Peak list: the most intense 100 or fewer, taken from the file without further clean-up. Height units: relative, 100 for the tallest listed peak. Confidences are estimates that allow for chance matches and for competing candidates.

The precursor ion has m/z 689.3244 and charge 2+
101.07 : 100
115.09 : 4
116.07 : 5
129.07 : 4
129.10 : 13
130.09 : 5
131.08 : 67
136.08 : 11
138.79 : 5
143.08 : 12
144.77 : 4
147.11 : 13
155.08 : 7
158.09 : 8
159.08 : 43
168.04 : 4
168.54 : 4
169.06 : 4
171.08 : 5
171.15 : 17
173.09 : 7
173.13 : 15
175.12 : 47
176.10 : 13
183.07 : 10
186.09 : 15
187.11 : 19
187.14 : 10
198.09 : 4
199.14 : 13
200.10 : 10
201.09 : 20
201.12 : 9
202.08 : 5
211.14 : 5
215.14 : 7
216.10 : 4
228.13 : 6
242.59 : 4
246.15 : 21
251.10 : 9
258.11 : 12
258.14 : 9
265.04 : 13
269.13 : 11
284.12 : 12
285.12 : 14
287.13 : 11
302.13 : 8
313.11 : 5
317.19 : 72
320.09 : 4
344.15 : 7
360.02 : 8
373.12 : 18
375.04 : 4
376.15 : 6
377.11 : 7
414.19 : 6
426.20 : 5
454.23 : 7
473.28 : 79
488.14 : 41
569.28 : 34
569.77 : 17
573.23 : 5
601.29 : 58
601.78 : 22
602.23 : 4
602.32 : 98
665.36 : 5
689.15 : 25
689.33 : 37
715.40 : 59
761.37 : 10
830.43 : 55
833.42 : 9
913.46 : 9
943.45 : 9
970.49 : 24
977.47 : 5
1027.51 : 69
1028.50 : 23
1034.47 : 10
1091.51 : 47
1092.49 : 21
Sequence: SAQGGM(+15.99)DIEGVAAR (prob. 99%)
Mass error: -0.9 ppm
Bond coverage: 11 of 13
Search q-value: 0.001
Observed mass: 1376.634 Da
Peak labels:
| m/z | ion |
|---|---|
| 101.07 | immonium Q |
| 602.32 | y6+ |
| 473.28 | y5+ |
| 317.19 | y3+ |
| 1027.51 | y11-CH4SO+ |
| 131.08 | a2+ |
| 715.40 | y7+ |
| 601.29 | y12-H2O++ |
| 830.43 | y8+ |
| 1091.51 | y11+ |
| 175.12 | y1+ |
| 159.08 | b2+ |
| 970.49 | y10-CH4SO+ |
| 601.78 | y12-NH3++ |
| 246.15 | y2+ |
| 186.09 | int(QG) |
| 143.08 | int(AA) |
| 287.13 | b3+ |
| 269.13 | b3-H2O+ |
| 200.10 | int(AQ) |
| 158.09 | y1-NH3+ |
| 344.15 | b4+ |
| 377.11 | int(GGM(+15.99)D) |
| 376.15 | int(M(+15.99)DI) |
| 228.13 | int(GVA) |
| 977.47 | y9+ |
| 115.09 | int(AA-CO) |

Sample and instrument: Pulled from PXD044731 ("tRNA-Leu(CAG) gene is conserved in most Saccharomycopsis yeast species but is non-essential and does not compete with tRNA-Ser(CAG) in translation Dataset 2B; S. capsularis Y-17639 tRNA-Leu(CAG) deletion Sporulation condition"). In terms of species, the sample is from Saccharomycopsis capsularis. Sample details: strain: NRRL Y-17639; genotype: tRNA-Leu(CAG) deletion; material: cells; treatment: sporulation condition; medium: YM agar; time: 24 days at 25 °C. The protease used was trypsin. The spectra were recorded on Q Exactive. Processing: isotope clusters collapsed and converted to charge 1; other peaks left as measured.